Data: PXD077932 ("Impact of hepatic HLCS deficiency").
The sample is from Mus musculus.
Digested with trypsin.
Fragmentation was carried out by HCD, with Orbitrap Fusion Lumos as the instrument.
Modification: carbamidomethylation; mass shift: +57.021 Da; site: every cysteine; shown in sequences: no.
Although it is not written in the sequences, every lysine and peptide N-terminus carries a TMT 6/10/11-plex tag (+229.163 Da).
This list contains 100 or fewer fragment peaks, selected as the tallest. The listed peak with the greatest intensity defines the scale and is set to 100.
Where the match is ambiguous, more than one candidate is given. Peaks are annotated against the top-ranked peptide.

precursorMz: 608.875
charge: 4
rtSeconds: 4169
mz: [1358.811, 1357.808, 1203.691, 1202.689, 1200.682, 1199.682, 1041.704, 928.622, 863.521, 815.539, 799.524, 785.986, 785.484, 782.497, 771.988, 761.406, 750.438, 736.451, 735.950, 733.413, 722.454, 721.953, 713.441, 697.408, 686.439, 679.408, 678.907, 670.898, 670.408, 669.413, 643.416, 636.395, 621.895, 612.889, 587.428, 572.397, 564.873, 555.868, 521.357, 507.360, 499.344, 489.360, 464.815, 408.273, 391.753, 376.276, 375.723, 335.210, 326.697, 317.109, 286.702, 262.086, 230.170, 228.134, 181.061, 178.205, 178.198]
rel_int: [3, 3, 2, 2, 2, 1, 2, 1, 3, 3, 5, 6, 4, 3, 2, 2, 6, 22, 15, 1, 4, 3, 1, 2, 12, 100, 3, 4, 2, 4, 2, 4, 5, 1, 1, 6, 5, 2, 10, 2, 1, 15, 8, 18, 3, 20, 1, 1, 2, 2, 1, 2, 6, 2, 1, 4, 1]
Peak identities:
ion	m/z
y(1) +K	376.276
y(2) +L	489.360
y(3) +M(ox)	636.395
y(4) +N	750.438
y(4)^2	375.723
y(5) +I	863.521
b(1) +K	587.428
b(3) +LD	815.539
b(3)^2	408.273
b(4) +I	928.622
b(4)^2	464.815
b(5) +L	1041.704
b(5)^2	521.357
b(6)^2 +S	564.873
b(7)^2 +N	621.895
b(8) +D	1357.808
b(8)^2	679.408
b(9)^2 +L	735.950
b(10)^2 +V	785.484
y(3)-64	572.397
y(4)-64	686.439
y(4)-17	733.413
y(5)-64	799.524
b(6)-18^2	555.868
b(7)-18^2	612.889
b(8)-18^2	670.408
b(8)-17^2	670.898
int(IN)	228.134
int(NM(ox))	262.086
int(SND)	317.109
cleaved tag	230.170
b(9)^2 M+1	736.451
b(10)^2 M+1	785.986
b(8) M+1	1358.811
ID: KLDILSNDLVINM(ox)LK - 99%
Explained intensity: 86%
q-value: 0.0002